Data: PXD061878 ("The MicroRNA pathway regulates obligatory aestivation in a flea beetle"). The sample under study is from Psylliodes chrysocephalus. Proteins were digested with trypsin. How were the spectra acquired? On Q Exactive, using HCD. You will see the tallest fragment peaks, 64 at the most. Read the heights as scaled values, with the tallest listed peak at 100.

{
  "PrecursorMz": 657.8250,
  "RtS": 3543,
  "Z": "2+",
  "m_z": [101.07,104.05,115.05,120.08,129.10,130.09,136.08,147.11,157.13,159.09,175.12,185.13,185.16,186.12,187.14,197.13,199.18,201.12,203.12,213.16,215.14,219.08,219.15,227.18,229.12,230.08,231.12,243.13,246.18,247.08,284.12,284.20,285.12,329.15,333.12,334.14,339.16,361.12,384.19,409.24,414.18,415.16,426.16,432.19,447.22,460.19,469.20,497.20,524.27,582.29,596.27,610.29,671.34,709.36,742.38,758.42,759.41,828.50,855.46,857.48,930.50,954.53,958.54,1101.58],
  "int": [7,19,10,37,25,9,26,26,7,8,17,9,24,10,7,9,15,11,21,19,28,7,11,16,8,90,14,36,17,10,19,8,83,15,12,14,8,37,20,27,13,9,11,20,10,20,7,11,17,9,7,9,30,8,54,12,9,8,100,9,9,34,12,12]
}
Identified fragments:
y7+: 855.46
b3+: 230.08
y6+: 742.38
immonium F: 120.08
b4+: 361.12
y8+: 954.53
y5+: 671.34
y3+: 409.24
immonium Y: 136.08
y1+: 147.11
y1-H2O+: 129.10
internal VL-CO: 185.16
internal MV-CO: 203.12
a5+: 432.19
b5+: 460.19
immonium M: 104.05
internal VL: 213.16
y4+: 524.27
y2+: 246.18
internal AFD: 334.14
internal MV: 231.12
a4+: 333.12
b2+: 115.05
internal LAFD: 447.22
internal DM: 247.08
y1-NH3+: 130.09
internal LA: 185.13
internal VLA: 284.20
internal LA-CO: 157.13
internal DM-CO: 219.08
Ranked matches: {"GGDMVLAFDYVK": "99%"}
Mass error: +2.2 ppm | Matched intensity: 61% | Bonds covered: 10 of 11 | Observed mass: 1313.635 Da | Cleavage: one end was not made by the enzyme | Order not fixed by the main ion series: none